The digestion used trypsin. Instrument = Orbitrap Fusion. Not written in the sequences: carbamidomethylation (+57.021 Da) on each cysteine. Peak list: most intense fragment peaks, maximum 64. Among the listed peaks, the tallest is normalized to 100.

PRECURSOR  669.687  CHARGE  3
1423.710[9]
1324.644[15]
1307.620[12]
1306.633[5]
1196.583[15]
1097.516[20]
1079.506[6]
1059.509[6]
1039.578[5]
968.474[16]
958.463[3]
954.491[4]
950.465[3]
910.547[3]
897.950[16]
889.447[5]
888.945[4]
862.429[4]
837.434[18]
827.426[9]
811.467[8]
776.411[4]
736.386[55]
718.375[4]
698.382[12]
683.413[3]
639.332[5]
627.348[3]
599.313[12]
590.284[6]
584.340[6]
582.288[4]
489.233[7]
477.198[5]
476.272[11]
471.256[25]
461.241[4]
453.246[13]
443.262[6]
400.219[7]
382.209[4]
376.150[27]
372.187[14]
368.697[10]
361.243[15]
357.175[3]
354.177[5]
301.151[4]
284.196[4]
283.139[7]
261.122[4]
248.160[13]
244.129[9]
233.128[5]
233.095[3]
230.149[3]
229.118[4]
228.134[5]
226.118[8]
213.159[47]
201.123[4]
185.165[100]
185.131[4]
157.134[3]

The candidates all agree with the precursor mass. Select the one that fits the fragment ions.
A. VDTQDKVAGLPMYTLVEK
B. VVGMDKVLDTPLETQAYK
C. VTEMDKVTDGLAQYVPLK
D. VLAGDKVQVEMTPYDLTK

D (VLAGDKVQVEMTPYDLTK). For the b and y ions, the match counts are 1 for A, 1 for B, 2 for C and 22 for D.

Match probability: 0.99
What each peak is:
m/z 185.165: a2
m/z 201.123: int(VE-CO)
m/z 213.159: b2
m/z 228.134: int(VQ)
m/z 229.118: int(VE)
m/z 230.149: y2-H2O
m/z 233.095: int(MT)
m/z 233.128: int(PY-CO)
m/z 244.129: int(DK)
m/z 248.160: y2
m/z 261.122: int(PY)
m/z 284.196: b3
m/z 301.151: int(GDK)
m/z 357.175: int(QVE)
m/z 361.243: y3
m/z 368.697: y6²⁺
m/z 372.187: int(AGDK)
m/z 376.150: int(PYD)
m/z 400.219: int(GDKV)
m/z 471.256: int(DKVQ)
m/z 476.272: y4
m/z 477.198: int(TPYD)
m/z 489.233: int(PYDL)
m/z 584.340: b6
m/z 590.284: y10-NH3²⁺
m/z 639.332: y5
m/z 683.413: b7
m/z 718.375: y6-H2O
m/z 736.386: y6
m/z 776.411: y13²⁺
m/z 811.467: b8
m/z 837.434: y7
m/z 862.429: y15²⁺
m/z 888.945: y16-H2O²⁺
m/z 889.447: y16-H2O²⁺ iso1
m/z 897.950: y16²⁺
m/z 950.465: y8-H2O
m/z 954.491: y17²⁺
m/z 968.474: y8
m/z 1039.578: b10
m/z 1079.506: y9-H2O
m/z 1097.516: y9
m/z 1196.583: y10
m/z 1306.633: y11-H2O
m/z 1307.620: y11-NH3
m/z 1324.644: y11
m/z 1423.710: y12